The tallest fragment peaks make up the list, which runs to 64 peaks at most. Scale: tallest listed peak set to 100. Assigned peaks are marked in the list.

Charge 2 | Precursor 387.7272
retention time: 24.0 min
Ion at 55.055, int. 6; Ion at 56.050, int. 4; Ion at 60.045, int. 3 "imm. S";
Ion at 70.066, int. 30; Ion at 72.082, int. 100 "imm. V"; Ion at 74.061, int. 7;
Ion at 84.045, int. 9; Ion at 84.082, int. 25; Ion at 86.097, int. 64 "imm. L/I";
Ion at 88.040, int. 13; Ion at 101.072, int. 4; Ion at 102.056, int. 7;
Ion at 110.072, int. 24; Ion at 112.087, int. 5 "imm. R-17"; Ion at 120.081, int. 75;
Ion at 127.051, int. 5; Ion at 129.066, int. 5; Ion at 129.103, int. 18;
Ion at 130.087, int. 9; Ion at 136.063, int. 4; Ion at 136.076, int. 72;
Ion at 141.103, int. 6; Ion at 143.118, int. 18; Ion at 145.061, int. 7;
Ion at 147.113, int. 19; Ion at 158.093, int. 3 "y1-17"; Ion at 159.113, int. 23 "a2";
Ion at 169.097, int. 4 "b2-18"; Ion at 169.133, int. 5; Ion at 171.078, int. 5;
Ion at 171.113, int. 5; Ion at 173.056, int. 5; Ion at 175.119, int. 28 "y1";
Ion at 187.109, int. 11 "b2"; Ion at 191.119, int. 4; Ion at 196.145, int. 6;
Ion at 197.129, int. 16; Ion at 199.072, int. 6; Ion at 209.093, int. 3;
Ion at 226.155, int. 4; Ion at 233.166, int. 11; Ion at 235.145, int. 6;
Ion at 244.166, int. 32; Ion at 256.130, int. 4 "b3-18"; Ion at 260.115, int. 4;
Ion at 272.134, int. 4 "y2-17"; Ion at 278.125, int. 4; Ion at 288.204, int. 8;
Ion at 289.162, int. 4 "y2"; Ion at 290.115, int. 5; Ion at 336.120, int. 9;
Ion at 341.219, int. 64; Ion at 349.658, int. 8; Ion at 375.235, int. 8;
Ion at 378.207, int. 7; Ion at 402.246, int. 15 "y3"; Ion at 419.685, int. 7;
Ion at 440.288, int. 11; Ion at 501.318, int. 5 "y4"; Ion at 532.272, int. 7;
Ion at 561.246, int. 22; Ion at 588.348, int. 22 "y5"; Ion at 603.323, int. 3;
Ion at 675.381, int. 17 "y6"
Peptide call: VSSVLNR
P(correct): 0.99
PTMs: none | Chemical formula: C32H59N11O11 | Precursor error: +0.4 ppm | Bonds covered: 6 of 6 | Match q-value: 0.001 | From protein: Nuclear receptor 2C2-associated protein (NR2C2AP, Q86WQ0) | Protein's organism: Homo sapiens | Observed mass: 773.440 Da

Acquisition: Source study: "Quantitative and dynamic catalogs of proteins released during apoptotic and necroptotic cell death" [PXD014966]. Sample source (organism): Homo sapiens. The sample: time: 3 h; method: label-free. Cleavage enzyme: trypsin. Fragmentation = HCD.